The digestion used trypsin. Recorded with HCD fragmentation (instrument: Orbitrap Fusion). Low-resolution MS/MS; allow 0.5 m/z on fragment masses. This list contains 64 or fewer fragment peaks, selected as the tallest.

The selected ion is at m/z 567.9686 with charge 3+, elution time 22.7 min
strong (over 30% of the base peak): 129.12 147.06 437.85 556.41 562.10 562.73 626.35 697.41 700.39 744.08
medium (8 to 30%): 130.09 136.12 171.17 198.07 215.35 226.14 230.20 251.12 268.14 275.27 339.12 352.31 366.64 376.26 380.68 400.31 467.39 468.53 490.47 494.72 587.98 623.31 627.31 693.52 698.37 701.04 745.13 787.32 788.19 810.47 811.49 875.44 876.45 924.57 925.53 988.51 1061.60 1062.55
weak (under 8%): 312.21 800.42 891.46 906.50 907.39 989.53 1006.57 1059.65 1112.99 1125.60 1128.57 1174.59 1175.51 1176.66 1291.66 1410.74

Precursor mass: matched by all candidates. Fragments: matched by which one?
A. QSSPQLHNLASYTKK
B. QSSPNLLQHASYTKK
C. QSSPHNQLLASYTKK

Answer: A, QSSPQLHNLASYTKK. b and y ions matched: 14 for A, 10 for B and 10 for C.

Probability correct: 99%
Labelled peaks: {"129.12": "y1-H2O", "136.12": "imm(Y)", "147.06": "y1", "198.07": "b2-H2O", "275.27": "y2", "376.26": "y3", "380.68": "b7-H2O++", "400.31": "b4", "437.85": "b8-H2O++", "467.39": "y12+++", "494.72": "b9-NH3++ or b9-H2O++", "562.10": "prec-H2O+++", "587.98": "y10++", "623.31": "b6-H2O", "626.35": "y5", "627.31": "y5 iso1", "697.41": "y6", "698.37": "y6 iso1", "700.39": "y12++", "744.08": "y13++", "787.32": "y14++", "810.47": "y7", "906.50": "y8-H2O", "907.39": "y8-NH3", "924.57": "y8", "925.53": "y8 iso1", "1059.65": "b10-NH3", "1061.60": "y9", "1174.59": "y10", "1175.51": "y10 iso1", "1410.74": "b13-NH3"}